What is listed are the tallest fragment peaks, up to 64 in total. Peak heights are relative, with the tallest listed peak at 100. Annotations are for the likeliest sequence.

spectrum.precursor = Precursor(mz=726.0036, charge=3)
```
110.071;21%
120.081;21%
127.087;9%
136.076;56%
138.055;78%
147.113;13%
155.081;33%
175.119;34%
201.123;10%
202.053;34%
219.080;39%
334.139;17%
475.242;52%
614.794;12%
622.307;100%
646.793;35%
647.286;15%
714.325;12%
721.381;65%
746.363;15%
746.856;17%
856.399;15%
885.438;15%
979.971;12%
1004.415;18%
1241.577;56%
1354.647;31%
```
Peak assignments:
110.071 immonium H
120.081 immonium F
136.076 immonium Y
155.081 b2-CH4SO
175.119 y1
201.123 internal VT
219.080 b2
475.242 y4
622.307 y5
646.793 b12 2+
721.381 y6
746.363 y13 2+
856.399 y15-H2O 2+
1241.577 y11
1354.647 y12
Peptide candidates: {"AM(ox)EVTHHLGGENYVFWGGR": 0.99}
Modified residues: oxidation on M2; Theoretical neutral mass: 2174.9956 Da; Explained intensity: 70%; Cleavages seen: 9 of 18; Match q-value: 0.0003; From protein: Xylose isomerase (A0A3Q7H3B4); Observed mass: 2174.989 Da; Residues whose order the peaks leave open: A1-M2, E3-H6, G9-N12, W16-G18

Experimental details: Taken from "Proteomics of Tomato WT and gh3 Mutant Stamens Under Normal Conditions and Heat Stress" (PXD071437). Source species: Solanum lycopersicum. Sample details: strain: Micro-Tom; material: stamens from 10 mm floral buds. Digest: trypsin. These spectra were measured on Q Exactive.